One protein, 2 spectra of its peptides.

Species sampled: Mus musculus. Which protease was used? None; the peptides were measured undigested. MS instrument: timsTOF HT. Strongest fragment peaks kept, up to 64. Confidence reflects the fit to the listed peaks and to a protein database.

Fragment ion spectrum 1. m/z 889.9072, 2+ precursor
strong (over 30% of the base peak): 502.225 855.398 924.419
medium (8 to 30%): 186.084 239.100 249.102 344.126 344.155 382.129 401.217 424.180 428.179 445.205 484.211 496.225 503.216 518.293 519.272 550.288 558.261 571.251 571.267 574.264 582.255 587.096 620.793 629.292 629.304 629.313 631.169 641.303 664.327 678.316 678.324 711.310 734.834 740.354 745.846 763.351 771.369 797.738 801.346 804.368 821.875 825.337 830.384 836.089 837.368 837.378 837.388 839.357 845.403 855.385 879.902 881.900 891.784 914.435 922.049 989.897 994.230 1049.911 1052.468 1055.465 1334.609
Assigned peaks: 239.100 is y2; 344.155 is b3; 424.180 is y4; 428.179 is b4-NH3; 445.205 is b4; 484.211 is b5-H2O; 502.225 is b5; 571.251 is y5; 582.255 is b6-NH3; 629.304 is int PQQFQ; 837.388 is b8-H2O; 855.398 is b8; 924.419 is y8; 1052.468 is y9; 1334.609 is y12
Suggested sequence: SQQTGPQQPQQFQGYG
Conf.: 99%
Competing matches: -

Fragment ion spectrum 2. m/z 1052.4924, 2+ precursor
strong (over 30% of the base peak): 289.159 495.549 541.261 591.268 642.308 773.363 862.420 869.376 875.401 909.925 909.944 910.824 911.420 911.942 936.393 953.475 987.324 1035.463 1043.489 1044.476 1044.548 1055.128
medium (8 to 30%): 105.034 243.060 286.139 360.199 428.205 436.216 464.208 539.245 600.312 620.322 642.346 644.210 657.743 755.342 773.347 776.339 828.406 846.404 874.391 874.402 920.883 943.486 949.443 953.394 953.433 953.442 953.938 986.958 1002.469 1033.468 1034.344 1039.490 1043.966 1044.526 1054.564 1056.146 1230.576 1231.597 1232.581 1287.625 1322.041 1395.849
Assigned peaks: 286.139 is b3; 289.159 is y2; 360.199 is y3; 436.216 is b5-H2O; 541.261 is b6; 620.322 is y5; 642.308 is b7; 755.342 is b8-H2O; 773.347 is b8; 773.363 is y15-H2O++; 846.404 is a9; 862.420 is y8; 874.402 is b9; 909.925 is y18++; 949.443 is y9; 953.442 is y19++; 953.938 is y19++ iso1; 1043.489 is prec-H2O++; 1043.966 is prec-NH3++; 1230.576 is y12
Suggested sequence: TPSPASTMTPPSSGANPYARN
Conf.: 99%
Competing matches: -

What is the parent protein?
TFG protein (Tfg, Q9Z1A1).

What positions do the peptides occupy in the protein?
SQQTGPQQPQQFQGYG (274-289), TPSPASTMTPPSSGANPYARN (361-381).

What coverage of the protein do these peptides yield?
37 of its 397 residues (9%).